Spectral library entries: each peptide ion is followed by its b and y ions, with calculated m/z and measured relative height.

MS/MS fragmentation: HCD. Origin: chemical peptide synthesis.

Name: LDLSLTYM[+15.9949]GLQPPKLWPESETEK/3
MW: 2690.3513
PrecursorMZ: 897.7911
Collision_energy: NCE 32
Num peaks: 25
147.113 13 y1
229.118 57 b2
276.155 7 y2
342.202 23 b3
377.203 16 y3
429.234 23 b4
542.318 7 b5
593.278 19 y5
643.366 6 b6
672.346 11 y11(2+)
720.872 76 y12(2+)
819.373 84 y7
869.954 32 y15(2+)
943.472 21 y16(2+)
1005.452 28 y8
1010.486 4 b9
1025.004 32 y17(2+)
1075.527 40 y18(2+)
1118.536 15 y9
1132.069 7 y19(2+)
1175.585 20 y20(2+)
1246.631 9 y10
1343.684 19 y11
1440.737 100 y12
1568.796 6 y13

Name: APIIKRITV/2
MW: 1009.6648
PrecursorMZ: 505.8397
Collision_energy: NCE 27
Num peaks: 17
169.097 21 b2
219.134 4 y2
282.181 17 b3
340.234 1 b6(2+)
365.253 2 y6(2+)
395.265 7 b4
396.776 4 b7(2+)
421.795 18 y7(2+)
447.300 15 b8(2+)
470.321 100 y8(2+)
488.319 12 y4
616.414 30 y5
679.461 2 b6
729.498 44 y6
792.545 3 b7
842.582 32 y7
939.635 3 y8

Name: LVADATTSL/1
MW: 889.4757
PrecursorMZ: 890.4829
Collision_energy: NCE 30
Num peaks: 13
213.160 80 b2
219.134 29 y2
284.197 31 b3
320.182 27 y3
399.224 100 b4
421.229 15 y4
470.261 52 b5
492.266 7 y5
571.309 40 b6
607.293 4 y6
672.356 16 b7
678.330 13 y7
759.388 9 b8

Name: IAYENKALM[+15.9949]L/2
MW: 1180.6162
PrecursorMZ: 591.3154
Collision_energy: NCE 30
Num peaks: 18
132.102 14 y1
185.128 100 b2
279.137 44 y2
348.192 15 b3
392.221 9 y3
463.258 4 y4
477.234 5 b4
499.255 15 y8(2+)
525.768 6 b9(2+)
591.353 39 y5
705.396 49 y6
719.372 26 b6
790.409 22 b7
834.439 46 y7
903.493 16 b8
997.502 85 y8
1050.529 5 b9
1068.539 46 y9

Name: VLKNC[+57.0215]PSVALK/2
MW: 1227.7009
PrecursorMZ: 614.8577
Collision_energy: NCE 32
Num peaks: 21
147.113 36 y1
213.160 15 b2
260.197 19 y2
331.234 21 y3
341.255 3 b3
430.302 6 y4
449.744 2 b8(2+)
455.298 12 b4
485.263 2 b9(2+)
508.781 98 y9(2+)
517.334 3 y5
565.324 39 y10(2+)
614.387 35 y6
774.418 35 y7
799.413 3 b7
888.461 100 y8
898.482 6 b8
969.519 11 b9
1016.556 56 y9
1082.603 4 b10
1129.640 5 y10

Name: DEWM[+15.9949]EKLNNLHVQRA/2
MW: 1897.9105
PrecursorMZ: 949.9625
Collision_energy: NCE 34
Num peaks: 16
245.077 25 b2
246.156 13 y2
374.215 45 y3
431.156 42 b3
473.283 52 y4
578.192 12 b4
596.849 20 y10(2+)
610.342 68 y5
723.426 33 y6
734.888 17 y12(2+)
827.928 12 y13(2+)
837.469 29 y7
951.512 93 y8
1064.596 100 y9
1192.691 36 y10
1321.734 23 y11

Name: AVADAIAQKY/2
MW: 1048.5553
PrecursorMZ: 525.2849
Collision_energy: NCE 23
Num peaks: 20
171.113 100 b2
182.081 18 y1
242.150 21 b3
310.176 27 y2
357.177 14 b4
428.214 16 b5
434.748 5 b9(2+)
438.235 8 y3
440.232 12 y8(2+)
489.766 4 y9(2+)
509.272 30 y4
541.298 14 b6
612.335 4 b7
622.356 13 y5
693.393 10 y6
740.394 6 b8
808.420 17 y7
868.489 4 b9
879.457 72 y8
978.525 1 y9

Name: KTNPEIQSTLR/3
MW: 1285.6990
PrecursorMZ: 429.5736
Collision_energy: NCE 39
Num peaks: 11
175.119 84 y1
230.150 6 b2
288.203 20 y2
344.193 43 b3
389.251 23 y3
441.246 17 b4
476.283 100 y4
570.288 34 b5
604.341 52 y5
683.372 5 b6
717.425 11 y6

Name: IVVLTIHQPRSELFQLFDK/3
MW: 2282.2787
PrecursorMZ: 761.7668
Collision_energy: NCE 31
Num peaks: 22
147.113 12 y1
213.160 100 b2
262.140 18 y2
312.228 34 b3
409.208 19 y3
425.312 4 b4
522.292 10 y4
526.360 3 b5
650.351 5 y5
690.370 13 y11(2+)
754.399 16 y12(2+)
797.419 5 y6
822.928 48 y13(2+)
879.470 29 y14(2+)
881.504 9 b15(2+)
904.561 1 b8
929.994 94 y15(2+)
938.046 4 b16(2+)
986.536 69 y16(2+)
1036.070 85 y17(2+)
1085.605 11 y18(2+)
1379.732 9 y11

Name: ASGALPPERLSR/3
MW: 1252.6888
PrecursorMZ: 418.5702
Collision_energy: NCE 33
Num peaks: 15
159.076 10 b2
175.119 8 y1
216.098 13 b3
266.172 3 y4(2+)
287.135 4 b4
375.235 2 y3
379.219 9 y6(2+)
427.746 100 y7(2+)
484.288 27 y8(2+)
519.806 14 y9(2+)
531.336 2 y4
548.317 75 y10(2+)
591.833 30 y11(2+)
757.432 6 y6
854.484 8 y7

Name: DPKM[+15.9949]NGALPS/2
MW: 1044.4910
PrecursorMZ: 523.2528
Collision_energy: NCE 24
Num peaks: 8
203.103 100 y2
316.187 6 y3
365.663 3 b7(2+)
422.205 5 b8(2+)
465.739 3 y9(2+)
470.731 4 b9(2+)
730.319 9 b7
843.403 58 b8

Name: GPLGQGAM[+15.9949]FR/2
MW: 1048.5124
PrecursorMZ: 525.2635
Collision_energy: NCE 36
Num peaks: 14
155.081 100 b2
175.119 7 y1
268.166 15 b3
322.187 6 y2
325.187 10 b4
448.226 1 y8(2+)
453.246 3 b5
469.223 3 y3
496.753 8 y9(2+)
540.260 6 y4
597.281 41 y5
725.340 16 y6
782.361 81 y7
895.445 28 y8